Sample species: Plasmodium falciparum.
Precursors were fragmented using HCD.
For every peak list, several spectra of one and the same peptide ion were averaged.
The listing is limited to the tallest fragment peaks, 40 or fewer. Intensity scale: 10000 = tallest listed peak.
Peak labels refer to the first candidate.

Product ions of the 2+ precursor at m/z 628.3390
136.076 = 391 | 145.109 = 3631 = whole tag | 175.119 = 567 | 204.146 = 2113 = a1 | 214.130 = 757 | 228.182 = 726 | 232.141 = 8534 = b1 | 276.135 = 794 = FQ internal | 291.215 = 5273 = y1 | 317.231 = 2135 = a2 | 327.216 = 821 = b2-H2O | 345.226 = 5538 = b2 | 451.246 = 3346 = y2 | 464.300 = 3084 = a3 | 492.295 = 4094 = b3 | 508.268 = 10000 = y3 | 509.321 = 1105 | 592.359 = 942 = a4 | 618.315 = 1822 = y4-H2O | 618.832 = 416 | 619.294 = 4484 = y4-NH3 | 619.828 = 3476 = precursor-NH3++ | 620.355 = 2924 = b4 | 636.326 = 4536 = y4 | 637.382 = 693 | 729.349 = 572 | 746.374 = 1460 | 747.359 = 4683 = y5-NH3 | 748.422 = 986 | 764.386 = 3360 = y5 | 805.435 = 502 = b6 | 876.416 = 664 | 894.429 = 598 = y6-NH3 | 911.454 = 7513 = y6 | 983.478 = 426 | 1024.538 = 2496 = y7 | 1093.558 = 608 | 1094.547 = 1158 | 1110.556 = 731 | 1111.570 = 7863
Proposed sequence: [iTRAQ4plex]-SIFQQGC[Carbamidomethyl]K[iTRAQ4plex]
Chance of being right: 99%
PTMs: an iTRAQ 4-plex tag on the N-terminus, carbamidomethylation on C7 and an iTRAQ 4-plex tag on K8
Molecular formula: C49[13C]6H90N14[15N]2O15S
Calculated monoisotopic mass: 1254.6634 Da
Residues the ladder does not order: none